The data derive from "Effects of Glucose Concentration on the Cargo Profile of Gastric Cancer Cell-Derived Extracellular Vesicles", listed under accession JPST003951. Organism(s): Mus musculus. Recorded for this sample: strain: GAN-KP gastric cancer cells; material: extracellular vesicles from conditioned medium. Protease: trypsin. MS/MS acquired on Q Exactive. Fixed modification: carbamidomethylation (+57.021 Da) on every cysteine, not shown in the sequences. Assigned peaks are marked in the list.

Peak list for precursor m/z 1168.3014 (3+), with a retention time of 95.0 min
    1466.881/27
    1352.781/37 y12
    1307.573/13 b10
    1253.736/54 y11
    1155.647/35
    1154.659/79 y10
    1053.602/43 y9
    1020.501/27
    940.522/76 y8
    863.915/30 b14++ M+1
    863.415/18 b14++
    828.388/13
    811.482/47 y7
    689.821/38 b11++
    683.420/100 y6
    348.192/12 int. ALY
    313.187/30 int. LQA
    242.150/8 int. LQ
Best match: YLCDEQKELQALYALQALVVTLEQPANLLR (90%)
Calculated mass: 3501.8541 Da; Mass error: +8.1 ppm; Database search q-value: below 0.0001; Protein match: Eukaryotic translation initiation factor 4 gamma 1 (Eif4g1, Q6NZJ6); Protein positions: 1514-1543; Residues the ladder does not order: Y1-Q10, L12-A14, L15-L18, P25-R30